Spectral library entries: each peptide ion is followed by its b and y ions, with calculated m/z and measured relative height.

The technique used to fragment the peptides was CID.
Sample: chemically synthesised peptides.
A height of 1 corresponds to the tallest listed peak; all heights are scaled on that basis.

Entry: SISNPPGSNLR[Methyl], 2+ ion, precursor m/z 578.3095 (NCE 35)
189.135;0.030 y(1)
201.123;0.100 b(2)
288.155;0.020 b(3)
302.219;0.030 y(2)
329.188;0.020 y(6)^2
377.714;0.660 y(7)^2
402.198;0.170 b(4)
416.262;0.060 y(3)
434.735;0.110 y(8)^2
478.251;0.370 y(9)^2
499.251;0.080 b(5)
503.294;0.060 y(4)
534.793;0.030 y(10)^2
560.315;0.330 y(5)
653.325;0.010 b(7)
657.368;0.210 y(6)
740.357;0.010 b(8)
754.421;1.000 y(7)
868.464;0.050 y(8)
955.496;0.120 y(9)
967.484;0.020 b(10)

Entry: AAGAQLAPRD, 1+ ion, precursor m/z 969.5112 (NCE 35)
271.140;0.027 b(4)
387.199;0.108 y(3)
399.199;0.054 b(5)
458.236;0.135 y(4)
512.283;0.189 b(6)
571.320;0.189 y(5)
583.320;0.351 b(7)
699.378;0.054 y(6)
770.416;0.054 y(7)
827.437;0.216 y(8)
836.474;1.000 b(9)
898.474;0.081 y(9)

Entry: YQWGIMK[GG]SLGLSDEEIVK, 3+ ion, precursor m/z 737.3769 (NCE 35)
246.181;0.020 y(2)
292.129;0.220 b(2)
359.265;0.020 y(3)
466.750;0.020 y(8)^2
478.208;0.090 b(3)
488.308;0.050 y(4)
511.250;0.010 b(7)^2
535.230;0.040 b(4)
551.803;0.040 y(10)^2
554.766;0.040 b(8)^2
595.319;0.070 y(11)^2
611.308;0.050 b(9)^2
617.350;0.080 y(5)
639.819;0.030 b(10)^2
648.314;0.230 b(5)
696.361;0.100 b(11)^2
716.388;0.180 y(12)^2
779.354;0.090 b(6)
781.908;0.300 y(13)^2
797.390;0.040 b(13)^2
819.409;0.410 y(7)
838.450;0.050 y(14)^2
866.961;0.260 y(15)^2
926.433;0.030 b(15)^2
932.494;0.140 y(8)
960.001;1.000 y(16)^2
982.975;0.030 b(16)^2
989.515;0.510 y(9)
1021.492;0.040 b(7)
1024.030;0.030 y(17)^2
1032.509;0.030 b(17)^2
1102.599;0.040 y(10)
1108.524;0.040 b(8)
1189.631;0.050 y(11)
1221.609;0.010 b(9)
1278.630;0.010 b(10)

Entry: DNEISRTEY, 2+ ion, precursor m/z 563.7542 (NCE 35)
182.081;0.350 y(1)
230.077;0.230 b(2)
311.124;0.270 y(2)
358.172;0.030 b(6)^2
359.120;0.460 b(3)
408.696;0.040 b(7)^2
412.171;0.120 y(3)
449.219;0.040 y(7)^2
472.204;0.410 b(4)
473.217;0.580 b(8)^2
506.241;0.040 y(8)^2
568.273;0.040 y(4)
655.305;1.000 y(5)
715.337;0.230 b(6)
768.389;0.520 y(6)
816.385;0.380 b(7)
897.431;0.200 y(7)
945.427;0.970 b(8)

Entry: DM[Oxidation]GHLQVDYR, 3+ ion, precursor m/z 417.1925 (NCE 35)
227.108;0.010 y(3)^2
263.070;0.080 b(2)
276.642;0.050 y(4)^2
285.621;0.020 b(5)^2
320.091;0.010 b(3)
338.182;0.480 y(2)
340.672;0.040 y(5)^2
349.650;0.110 b(6)^2
397.214;0.090 y(6)^2
399.184;0.060 b(7)^2
453.209;0.210 y(3)
457.150;0.440 b(4)
465.743;0.020 y(7)^2
494.254;1.000 y(8)^2
552.278;0.240 y(4)
567.772;0.040 y(9)^2
570.234;0.030 b(5)
680.336;0.040 y(5)
698.293;0.060 b(6)
793.420;0.020 y(6)

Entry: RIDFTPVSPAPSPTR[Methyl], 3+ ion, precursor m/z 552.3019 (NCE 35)
286.164;0.270 y(5)^2
321.682;0.010 y(6)^2
365.698;0.070 b(6)^2
370.208;0.920 y(7)^2
387.235;0.050 y(3)
413.725;0.660 y(8)^2
415.232;0.140 b(7)^2
458.748;0.570 b(8)^2
474.267;0.030 y(4)
507.274;0.140 b(9)^2
511.785;0.120 y(10)^2
532.288;0.030 b(4)
542.793;1.000 b(10)^2
571.320;0.880 y(5)
633.336;0.130 b(5)
642.357;0.080 y(6)
739.410;0.340 y(7)
826.442;0.090 y(8)
829.457;0.330 b(7)
916.489;0.490 b(8)
1084.579;0.090 b(10)

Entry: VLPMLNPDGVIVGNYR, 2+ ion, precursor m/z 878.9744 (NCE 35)
441.253;0.020 b(4)
509.247;0.080 y(4)
554.337;0.040 b(5)
608.315;0.060 y(5)
668.380;0.130 b(6)
721.399;0.060 y(6)
772.898;1.000 y(14)^2
1036.550;0.040 b(10)
1089.569;0.370 y(10)
1149.634;0.040 b(11)
1203.612;0.160 y(11)
1248.702;0.070 b(12)
1316.696;0.040 y(12)
1544.789;0.020 y(14)